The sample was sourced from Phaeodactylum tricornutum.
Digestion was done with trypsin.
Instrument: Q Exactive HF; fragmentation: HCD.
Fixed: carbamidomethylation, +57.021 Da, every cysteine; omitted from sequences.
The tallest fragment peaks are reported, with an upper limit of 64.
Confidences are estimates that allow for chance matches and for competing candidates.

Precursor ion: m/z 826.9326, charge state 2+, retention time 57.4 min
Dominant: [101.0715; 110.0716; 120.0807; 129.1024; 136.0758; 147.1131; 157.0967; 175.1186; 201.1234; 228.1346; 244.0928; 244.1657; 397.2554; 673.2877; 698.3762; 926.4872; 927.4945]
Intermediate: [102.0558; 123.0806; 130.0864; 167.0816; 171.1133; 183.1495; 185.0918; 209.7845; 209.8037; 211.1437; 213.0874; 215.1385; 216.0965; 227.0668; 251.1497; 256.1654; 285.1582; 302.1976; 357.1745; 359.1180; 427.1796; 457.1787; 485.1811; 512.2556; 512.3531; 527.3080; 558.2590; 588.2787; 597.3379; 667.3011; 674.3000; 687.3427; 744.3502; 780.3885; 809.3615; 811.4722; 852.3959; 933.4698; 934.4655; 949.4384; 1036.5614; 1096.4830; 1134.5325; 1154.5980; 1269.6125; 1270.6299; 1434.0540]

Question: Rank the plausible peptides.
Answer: VGVQDDIDLTAEHLK (prob. 90%)

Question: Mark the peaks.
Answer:
y1	147.11
y3	397.26
y5	597.34
y6	698.38
y7	811.47
y8	926.49
y10	1154.60
y11	1269.61
b2	157.10
b3	256.17
y1-NH3	130.09
a2	129.10
internal QDD	359.12
imm Q	101.07
imm E	102.06
imm H	110.07

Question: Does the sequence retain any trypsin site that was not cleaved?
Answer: There are none.